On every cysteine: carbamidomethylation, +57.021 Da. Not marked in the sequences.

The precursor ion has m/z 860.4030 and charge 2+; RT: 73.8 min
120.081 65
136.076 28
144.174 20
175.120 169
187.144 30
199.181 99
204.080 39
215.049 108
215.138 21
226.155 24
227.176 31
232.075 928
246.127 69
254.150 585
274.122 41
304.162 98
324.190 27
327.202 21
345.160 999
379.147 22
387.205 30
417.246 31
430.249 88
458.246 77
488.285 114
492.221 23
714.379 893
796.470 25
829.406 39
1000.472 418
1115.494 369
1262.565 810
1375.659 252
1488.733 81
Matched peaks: 120.081 [imm. F]; 175.120 [y1]; 199.181 [internal-LI-CO]; 204.080 [a2]; 227.176 [internal-LI]; 232.075 [b2]; 246.127 [internal-CL-CO]; 274.122 [internal-CL]; 304.162 [y2]; 345.160 [b3]; 387.205 [internal-CLI]; 417.246 [y3]; 430.249 [a4]; 458.246 [b4]; 488.285 [y4]; 492.221 [y9-NH3(2+)]; 714.379 [y6]; 829.406 [y7]; 1000.472 [y9]; 1115.494 [y10]; 1262.565 [y11]; 1375.659 [y12]; 1488.733 [y13]
Best match: ACLIFDGNDPEALER
Confidence in the match: 99%
Modified residues: only the fixed ones
Elemental formula: C73H114N20O26S
Monoisotopic mass: 1718.7934 Da
Bond coverage: 11 of 14
Neutral mass: 1718.791 Da
Stretches of unproven order: A1-C2, G7-N8, P10-E11

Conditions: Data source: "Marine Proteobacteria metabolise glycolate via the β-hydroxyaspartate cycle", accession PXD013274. The material is from Paracoccus denitrificans PD1222. The sample: strain: PD1222; material: cells; time: mid-exponential phase; extract: SDS lysate, tryptic peptides (SP3). Proteins were subjected to digestion with trypsin. Mass spectrometer: Q Exactive.